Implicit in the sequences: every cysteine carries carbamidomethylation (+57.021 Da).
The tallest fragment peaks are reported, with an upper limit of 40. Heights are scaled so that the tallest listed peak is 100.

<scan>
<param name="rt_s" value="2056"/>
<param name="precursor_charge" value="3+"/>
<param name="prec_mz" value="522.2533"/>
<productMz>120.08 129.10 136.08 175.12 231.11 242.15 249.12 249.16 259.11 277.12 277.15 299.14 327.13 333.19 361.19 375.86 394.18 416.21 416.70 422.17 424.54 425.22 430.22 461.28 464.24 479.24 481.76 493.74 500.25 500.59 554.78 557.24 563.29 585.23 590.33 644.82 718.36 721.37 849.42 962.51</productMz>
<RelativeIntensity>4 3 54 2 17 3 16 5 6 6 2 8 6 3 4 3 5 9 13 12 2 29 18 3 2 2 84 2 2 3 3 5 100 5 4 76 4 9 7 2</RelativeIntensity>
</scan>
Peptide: EFYYIQMEKSAR [99%]
Monoisotopic mass: 1563.7392 Da
Precursor error: -0.7 ppm
Share of listed intensity explained: 93%
Ion assignments: y1 (175.12) | y3 (333.19) | y4 (461.28) | y5 (590.33) | y6 (721.37) | y6++ (361.19) | y7 (849.42) | y7++ (425.22) | y8 (962.51) | y8++ (481.76) | y9++ (563.29) | y9+++ (375.86) | y10++ (644.82) | y10+++ (430.22) | y11++ (718.36) | y11+++ (479.24) | b2 (277.12) | y7-H2O++ (416.21) | y7-NH3++ (416.70) | y9-NH3++ (554.78) | b2-H2O (259.11) | b3-H2O (422.17) | b4-H2O (585.23) | a2 (249.12) | IQ internal (242.15) | YI-CO internal (249.16) | YI internal (277.15) | YY-CO internal (299.14) | YY internal (327.13) | imm. F (120.08) | imm. Y (136.08)

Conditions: Sample conditions: run type: standard. Ion dissociation was performed by HCD. These are synthetic peptides, not a digest.